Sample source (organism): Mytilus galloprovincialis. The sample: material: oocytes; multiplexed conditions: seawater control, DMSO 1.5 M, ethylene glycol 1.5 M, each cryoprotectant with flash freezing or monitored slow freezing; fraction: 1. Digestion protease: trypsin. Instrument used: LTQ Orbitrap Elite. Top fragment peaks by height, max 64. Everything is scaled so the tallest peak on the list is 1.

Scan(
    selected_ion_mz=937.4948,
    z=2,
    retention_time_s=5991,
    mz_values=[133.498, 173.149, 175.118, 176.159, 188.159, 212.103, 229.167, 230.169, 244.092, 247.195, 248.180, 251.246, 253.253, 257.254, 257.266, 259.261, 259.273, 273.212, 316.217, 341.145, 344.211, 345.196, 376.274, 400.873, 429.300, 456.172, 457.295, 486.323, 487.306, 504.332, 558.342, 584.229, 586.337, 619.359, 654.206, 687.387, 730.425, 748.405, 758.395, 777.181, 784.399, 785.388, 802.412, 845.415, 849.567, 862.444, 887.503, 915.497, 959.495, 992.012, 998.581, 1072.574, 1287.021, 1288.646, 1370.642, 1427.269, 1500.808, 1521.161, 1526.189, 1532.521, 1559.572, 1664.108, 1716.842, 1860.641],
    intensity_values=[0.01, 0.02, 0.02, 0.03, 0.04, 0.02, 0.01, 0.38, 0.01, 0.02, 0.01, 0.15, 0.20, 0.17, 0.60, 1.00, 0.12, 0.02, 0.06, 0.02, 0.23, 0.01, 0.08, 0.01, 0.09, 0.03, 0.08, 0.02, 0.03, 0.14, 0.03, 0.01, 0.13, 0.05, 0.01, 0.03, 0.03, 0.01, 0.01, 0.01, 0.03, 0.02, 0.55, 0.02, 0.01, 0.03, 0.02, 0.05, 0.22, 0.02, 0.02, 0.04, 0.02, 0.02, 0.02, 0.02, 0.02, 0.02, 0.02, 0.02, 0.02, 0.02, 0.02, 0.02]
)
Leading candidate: [TMT6plex]-NIETDIPNEDQK[TMT6plex] (99%)
Molecular formula: C74[13C]8H134N18[15N]2O29
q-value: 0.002
Specificity: one end was not made by the enzyme
Explained peaks: 376.274 (y1); 504.332 (y2); 619.359 (y3); 748.405 (y4); 862.444 (y5); 959.495 (y6); 1072.574 (y7); 1288.646 (y9); 344.211 (b1); 457.295 (b2); 586.337 (b3); 687.387 (b4); 802.412 (b5); 915.497 (b6); 486.323 (y2-H2O); 487.306 (y2-NH3); 845.415 (y5-NH3); 784.399 (b5-H2O); 785.388 (b5-NH3); 316.217 (a1); 429.300 (a2); 558.342 (a3); 887.503 (a6); 341.145 (internal-PNE); 456.172 (internal-PNED); 584.229 (internal-PNEDQ); 230.169 (intact tag)